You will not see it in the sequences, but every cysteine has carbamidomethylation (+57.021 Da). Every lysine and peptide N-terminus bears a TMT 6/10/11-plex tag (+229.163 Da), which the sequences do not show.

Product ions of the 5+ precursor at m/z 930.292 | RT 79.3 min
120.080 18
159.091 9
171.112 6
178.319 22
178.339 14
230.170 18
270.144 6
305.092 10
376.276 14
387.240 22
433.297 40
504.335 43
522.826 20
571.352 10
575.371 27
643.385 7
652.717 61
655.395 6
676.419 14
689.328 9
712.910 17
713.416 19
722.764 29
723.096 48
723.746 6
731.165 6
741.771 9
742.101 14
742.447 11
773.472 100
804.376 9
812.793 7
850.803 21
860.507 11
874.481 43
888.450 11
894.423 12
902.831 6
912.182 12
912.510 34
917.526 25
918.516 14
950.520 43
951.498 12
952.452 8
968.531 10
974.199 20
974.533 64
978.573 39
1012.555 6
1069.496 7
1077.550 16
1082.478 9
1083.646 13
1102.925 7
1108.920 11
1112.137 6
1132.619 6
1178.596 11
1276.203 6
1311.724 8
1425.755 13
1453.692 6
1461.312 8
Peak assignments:
* 120.08 = immonium F
* 171.11 = internal GI
* 230.17 = intact tag
* 270.14 = internal PTA
* 305.09 = internal CGS
* 376.28 = y1
* 387.24 = y6²⁺
* 433.30 = y2
* 504.34 = y3
* 522.83 = b6²⁺
* 571.35 = b7²⁺
* 575.37 = y4
* 652.72 = b13³⁺
* 655.40 = b9²⁺
* 676.42 = y5
* 712.91 = b10²⁺
* 713.42 = b10²⁺+i
* 722.76 = b15³⁺
* 723.10 = b15³⁺+i
* 741.77 = b16³⁺
* 742.10 = b16³⁺+i
* 773.47 = y6
* 850.80 = b19³⁺
* 860.51 = y7
* 874.48 = b20³⁺
* 912.18 = b21³⁺
* 912.51 = b21³⁺+i
* 917.53 = y8
* 950.52 = b22³⁺
* 974.20 = b23³⁺
* 974.53 = b23³⁺+i
* 978.57 = b13²⁺
* 1077.55 = y9
* 1083.65 = b15²⁺
* 1178.60 = y10
What it could be: {"KEGITGPPADSSKPIGPDDAIDALSSDFTCGSPTAAGK": 0.99}
Modified residues: only the fixed ones; Chemical formula: C190[13C]16H332N46[15N]4O68S; Matched intensity: 77%; Cleavages seen: 22 of 37; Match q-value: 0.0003; From protein: Calpastatin (CAST, P20810); Organism: Homo sapiens; Order not shown by the fragments: K1-G6, P8-A9, S11-K13, P14-I15, P17-D19, L24-F28

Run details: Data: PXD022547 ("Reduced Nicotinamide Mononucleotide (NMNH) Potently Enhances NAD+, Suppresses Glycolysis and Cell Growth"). The biological source of the sample is Homo sapiens. The sample: material: cultured cells. Protein cleavage by trypsin. MS/MS on Orbitrap Fusion Lumos, fragmentation by HCD.